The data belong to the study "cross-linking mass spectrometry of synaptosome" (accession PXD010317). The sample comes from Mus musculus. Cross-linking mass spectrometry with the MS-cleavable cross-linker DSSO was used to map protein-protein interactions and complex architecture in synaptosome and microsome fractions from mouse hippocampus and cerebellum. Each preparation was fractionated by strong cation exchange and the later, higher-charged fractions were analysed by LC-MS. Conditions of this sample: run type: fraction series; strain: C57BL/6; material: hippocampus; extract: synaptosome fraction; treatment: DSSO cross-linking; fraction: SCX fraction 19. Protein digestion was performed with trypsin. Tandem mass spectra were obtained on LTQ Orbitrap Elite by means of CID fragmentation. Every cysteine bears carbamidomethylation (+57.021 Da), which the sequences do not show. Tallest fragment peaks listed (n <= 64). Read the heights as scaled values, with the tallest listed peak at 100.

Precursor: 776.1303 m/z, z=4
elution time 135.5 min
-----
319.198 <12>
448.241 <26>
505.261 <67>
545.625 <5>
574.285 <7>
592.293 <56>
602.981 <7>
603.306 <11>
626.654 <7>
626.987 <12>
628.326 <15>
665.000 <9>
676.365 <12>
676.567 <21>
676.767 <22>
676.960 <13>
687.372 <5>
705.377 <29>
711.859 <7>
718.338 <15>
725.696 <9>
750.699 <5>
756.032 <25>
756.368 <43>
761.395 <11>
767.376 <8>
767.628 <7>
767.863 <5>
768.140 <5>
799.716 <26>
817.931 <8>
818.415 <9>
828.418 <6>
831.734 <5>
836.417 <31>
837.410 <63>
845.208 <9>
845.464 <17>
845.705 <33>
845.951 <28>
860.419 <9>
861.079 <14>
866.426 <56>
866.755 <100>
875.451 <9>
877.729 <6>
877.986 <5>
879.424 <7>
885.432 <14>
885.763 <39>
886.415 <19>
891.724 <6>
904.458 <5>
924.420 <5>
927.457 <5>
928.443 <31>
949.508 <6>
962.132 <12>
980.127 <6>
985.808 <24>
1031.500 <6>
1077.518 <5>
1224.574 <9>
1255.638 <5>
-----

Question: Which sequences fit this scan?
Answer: PRPTRAEGSDVANAVLDGADCIMLSGETAK [99%]

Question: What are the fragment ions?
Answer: 319.198 y3 | 448.241 y4 | 505.261 y5 | 592.293 y6 | 705.377 y7 | 836.417 y8 | 949.508 y9 | 1224.574 y11 | 711.859 b14 2+ | 761.395 b15 2+ | 817.931 b16 2+ | 545.625 b16 3+ | 875.451 b17 2+ | 602.981 b18 3+ | 626.654 b19 3+ | 665.000 b20 3+ | 718.338 b21 3+ | 756.032 b22 3+ | 799.716 b23 3+ | 837.410 b24 3+ | 866.426 b25 3+ | 885.432 b26 3+ | 928.443 b27 3+ | 962.132 b28 3+ | 985.808 b29 3+ | 574.285 y6-H2O | 687.372 y7-H2O | 818.415 y8-H2O | 924.420 y18-NH3 2+ | 626.987 b19 3+ 13C | 756.368 b22 3+ 13C | 866.755 b25 3+ 13C | 885.763 b26 3+ 13C

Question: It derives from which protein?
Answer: Pyruvate kinase PKM (Pkm, P52480), residues 338 to 367.

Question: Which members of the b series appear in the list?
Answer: b14, b15, b16, b17, b18, b19, b20, b21, b22, b23, b24, b25, b26, b27, b28 and b29.

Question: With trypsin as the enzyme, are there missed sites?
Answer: Number missed: 1, directly after R5.